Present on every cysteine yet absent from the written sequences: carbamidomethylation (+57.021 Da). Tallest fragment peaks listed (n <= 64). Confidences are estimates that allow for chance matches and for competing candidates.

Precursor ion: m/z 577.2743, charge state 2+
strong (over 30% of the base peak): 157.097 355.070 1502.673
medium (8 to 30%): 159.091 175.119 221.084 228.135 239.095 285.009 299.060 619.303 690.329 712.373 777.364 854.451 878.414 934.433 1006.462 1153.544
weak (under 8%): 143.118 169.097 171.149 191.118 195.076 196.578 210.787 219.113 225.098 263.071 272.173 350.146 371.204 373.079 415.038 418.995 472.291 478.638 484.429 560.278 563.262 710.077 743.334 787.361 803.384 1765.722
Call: FQTSAGNCLR
Reliability: 90%
Error: -0.5 ppm
Share of listed intensity explained: 17%
Bonds covered: 6 of 9
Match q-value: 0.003
Peak assignments: 1153.544 parent, 777.364 y(7), 175.119 y(1), 690.329 y(6), 1006.462 y(9), 878.414 y(8), 619.303 y(5)

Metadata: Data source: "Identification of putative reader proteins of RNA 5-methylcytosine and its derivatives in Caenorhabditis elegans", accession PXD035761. Sample source (organism): Caenorhabditis elegans. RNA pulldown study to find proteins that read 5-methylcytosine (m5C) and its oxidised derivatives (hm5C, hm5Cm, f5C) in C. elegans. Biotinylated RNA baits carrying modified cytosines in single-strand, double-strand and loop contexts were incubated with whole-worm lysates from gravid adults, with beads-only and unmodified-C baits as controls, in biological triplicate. Conditions of this sample: material: whole worm lysate, RNA bait pulldown; time: gravid adult; medium: NGM plates with E. coli HB101. The proteins were cleaved with trypsin. The data come from Q Exactive. These are deconvoluted peaks, so an ion of higher charge, the precursor included, can appear at its 1+ m/z.